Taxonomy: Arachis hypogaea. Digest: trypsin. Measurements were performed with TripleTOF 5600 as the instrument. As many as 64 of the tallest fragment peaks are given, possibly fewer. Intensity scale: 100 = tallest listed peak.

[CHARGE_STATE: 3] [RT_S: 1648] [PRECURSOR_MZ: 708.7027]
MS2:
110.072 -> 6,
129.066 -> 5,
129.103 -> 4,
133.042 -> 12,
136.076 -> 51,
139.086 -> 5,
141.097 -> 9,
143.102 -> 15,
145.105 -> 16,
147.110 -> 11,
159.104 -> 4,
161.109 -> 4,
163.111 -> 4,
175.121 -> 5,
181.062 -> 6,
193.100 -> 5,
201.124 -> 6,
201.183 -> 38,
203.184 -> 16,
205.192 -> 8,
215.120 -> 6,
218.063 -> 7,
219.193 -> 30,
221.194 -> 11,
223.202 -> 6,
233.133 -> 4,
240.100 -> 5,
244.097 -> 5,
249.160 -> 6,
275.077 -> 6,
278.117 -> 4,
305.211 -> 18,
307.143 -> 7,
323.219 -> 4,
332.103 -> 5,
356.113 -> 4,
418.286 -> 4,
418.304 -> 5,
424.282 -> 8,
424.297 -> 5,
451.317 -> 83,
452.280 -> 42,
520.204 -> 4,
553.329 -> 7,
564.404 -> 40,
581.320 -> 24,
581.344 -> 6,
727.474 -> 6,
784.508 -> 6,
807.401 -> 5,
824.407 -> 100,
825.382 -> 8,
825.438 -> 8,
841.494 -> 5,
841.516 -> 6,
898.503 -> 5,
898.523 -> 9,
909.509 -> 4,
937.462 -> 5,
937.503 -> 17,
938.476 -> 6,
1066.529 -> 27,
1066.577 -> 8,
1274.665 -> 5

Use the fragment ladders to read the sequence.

The precursor ion at m/z 708.7027 carries charge 3+, so its neutral mass is 2123.086 Da.

Start at 19.018 (water plus a proton) and follow the y series from the C-terminus:
y1 451.317: +432.299 = K(+304.21)
y2 564.404: +113.087 = L/I
y3 727.474: +163.070 = Y
y 841.516: +114.042 = a mass that would fit N, or G + G
y 898.523: +57.007 = G
Remaining mass between the last y ion and MH+: 1225.57 = a gap, left open

b ladder from the N-terminus, baseline proton = 1.007:
b1 452.280: +451.273 = F with the terminal +304.21
b2 581.320: +129.040 = E
b4 824.407: +243.087 = a gap that fits D + Q, or E + N, or G + W (order open)
b5 937.503: +113.096 = L/I
b6 1066.529: +129.026 = E

b 1066.529 plus y 898.523 differs from the neutral mass plus two protons by 160.05 = C(+57.02)

Together the steps give [+304.2054]-FE[243.087 Da]LEC[+57.0215]G[114.042 Da]YLK[+304.2054], with each open stretch written as its mass. L stands for leucine or isoleucine, which have the same mass.

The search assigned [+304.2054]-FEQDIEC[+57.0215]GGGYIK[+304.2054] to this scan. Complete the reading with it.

243.087: QD, 243.086 by calculation
114.042: GG, 114.043 by calculation
Whole peptide: calculated 2123.082 Da, measured 2123.086.

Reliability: 99%
Interpreted peaks: y1 at 451.317 | y2 at 564.404 | y3 at 727.474 | y5 at 841.516 | y6 at 898.523 | b1 at 452.280 | b2 at 581.320 | b4 at 824.407 | b5 at 937.503 | b6 at 1066.529 | a1 at 424.282 | a2 at 553.329 | internal C[+57.0215]GGG at 332.103 | imm C(cam) at 133.042 | imm Y at 136.076 | intact tag at 305.211